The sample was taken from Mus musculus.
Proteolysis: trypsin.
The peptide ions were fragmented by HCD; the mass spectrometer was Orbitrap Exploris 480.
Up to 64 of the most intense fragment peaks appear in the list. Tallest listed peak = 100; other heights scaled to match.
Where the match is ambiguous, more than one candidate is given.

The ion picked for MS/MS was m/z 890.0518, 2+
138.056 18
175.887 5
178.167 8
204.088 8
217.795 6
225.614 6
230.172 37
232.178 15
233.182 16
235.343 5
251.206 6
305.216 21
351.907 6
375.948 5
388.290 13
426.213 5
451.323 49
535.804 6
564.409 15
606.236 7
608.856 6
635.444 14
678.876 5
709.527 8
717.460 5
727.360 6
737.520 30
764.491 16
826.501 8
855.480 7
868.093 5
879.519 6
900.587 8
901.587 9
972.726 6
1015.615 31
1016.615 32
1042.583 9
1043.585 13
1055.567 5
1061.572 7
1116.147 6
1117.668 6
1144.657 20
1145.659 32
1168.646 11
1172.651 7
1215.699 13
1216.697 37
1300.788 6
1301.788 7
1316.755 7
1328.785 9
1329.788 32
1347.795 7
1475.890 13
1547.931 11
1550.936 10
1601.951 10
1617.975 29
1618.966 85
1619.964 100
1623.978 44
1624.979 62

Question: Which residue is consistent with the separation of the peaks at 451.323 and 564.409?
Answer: The residue mass of leucine or isoleucine (L/I) is 113.084, which matches the gap of 113.086.

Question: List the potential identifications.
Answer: (tmtpro)-K(tmtpro)YDEAIK(tmtpro) (prob. 0.99)

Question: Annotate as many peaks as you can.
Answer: {"y1": 451.32, "b3 isotope": 1016.62, "b3": 1015.62, "b1": 737.52, "whole tag": 305.22, "b4": 1144.66, "y4": 764.49, "y2": 564.41, "y3": 635.44, "b5": 1215.70, "b6": 1328.79, "y6": 1042.58, "b2": 900.59, "a1": 709.53, "a6 isotope": 1301.79, "y5": 879.52, "a6": 1300.79}

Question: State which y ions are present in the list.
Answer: y1, y2, y3, y4, y5 and y6.

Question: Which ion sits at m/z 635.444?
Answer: The signal at m/z 635.444 is annotated y3: the last 3 residues (AIK), charge 1+.

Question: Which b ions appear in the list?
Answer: b1, b2, b3, b4, b5 and b6.